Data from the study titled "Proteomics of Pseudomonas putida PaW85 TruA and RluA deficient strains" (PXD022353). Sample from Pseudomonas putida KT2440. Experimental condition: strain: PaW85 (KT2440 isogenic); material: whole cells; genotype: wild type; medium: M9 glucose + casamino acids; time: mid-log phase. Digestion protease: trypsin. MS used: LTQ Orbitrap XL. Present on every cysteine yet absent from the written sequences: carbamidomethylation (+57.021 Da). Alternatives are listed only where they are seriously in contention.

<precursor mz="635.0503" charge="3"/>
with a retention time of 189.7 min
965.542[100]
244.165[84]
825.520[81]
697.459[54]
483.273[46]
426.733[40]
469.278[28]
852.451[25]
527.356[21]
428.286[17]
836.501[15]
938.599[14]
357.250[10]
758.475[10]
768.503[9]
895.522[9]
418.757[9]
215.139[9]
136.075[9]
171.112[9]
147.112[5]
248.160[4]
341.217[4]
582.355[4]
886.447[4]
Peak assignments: y1 147.112 | int. LG 171.112 | y2 244.165 | int. AGLV 341.217 | y3 357.250 | b7++ 418.757 | y4 428.286 | b8++ 483.273 | y5 527.356 | y7 697.459 | y8 768.503 | y9 825.520 | b7 836.501 | y17++ 895.522 | y10 938.599 | b8 965.542
Assignment: LPLRINEELGAGLVALPK
Estimated probability: 99%
Modifications: none
Precursor mass error: -0.6 ppm
Matched intensity: 79%
Bond coverage: 11 of 17